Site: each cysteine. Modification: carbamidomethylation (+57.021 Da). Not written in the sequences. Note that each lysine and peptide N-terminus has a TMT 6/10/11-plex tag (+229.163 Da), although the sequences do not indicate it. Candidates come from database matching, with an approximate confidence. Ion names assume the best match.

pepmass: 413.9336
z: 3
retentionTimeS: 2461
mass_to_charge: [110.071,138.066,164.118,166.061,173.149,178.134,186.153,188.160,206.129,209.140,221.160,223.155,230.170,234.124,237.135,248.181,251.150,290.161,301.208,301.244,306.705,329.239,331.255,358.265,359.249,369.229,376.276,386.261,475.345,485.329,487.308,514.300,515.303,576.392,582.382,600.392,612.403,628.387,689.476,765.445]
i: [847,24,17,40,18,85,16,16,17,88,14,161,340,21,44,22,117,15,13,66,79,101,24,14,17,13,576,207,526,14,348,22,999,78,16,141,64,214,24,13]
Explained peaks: y1 +K 376.276, y2 +V 475.345, y3 +H 612.403, y3^2+ 306.705, b1 +V 329.239, b2 +G 386.261, b3 +E 515.303, b4 +I 628.387, b5 +H 765.445, y1-NH3 359.249, a1 301.244, a2 358.265, a3 487.308, a4 600.392, int(HV-CO) 209.140, int(IH-CO) 223.155, int(HV) 237.135, int(IH) 251.150, imm. H 110.071, whole tag 230.170
Match: VGEIHVK
P(correct): 99%
Molecular formula: C51[13C]8H100N12[15N]2O14
Calculated monoisotopic mass: 1238.7753 Da
Backbone bonds with an ion: 6 of 6

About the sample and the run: The study covers Homo sapiens and Mus musculus. Sample details: material: patient-derived xenograft tumor; clinical group: ER-positive breast cancer; fraction: 05. Digestion enzyme: trypsin. Data were collected with HCD fragmentation on LTQ Orbitrap.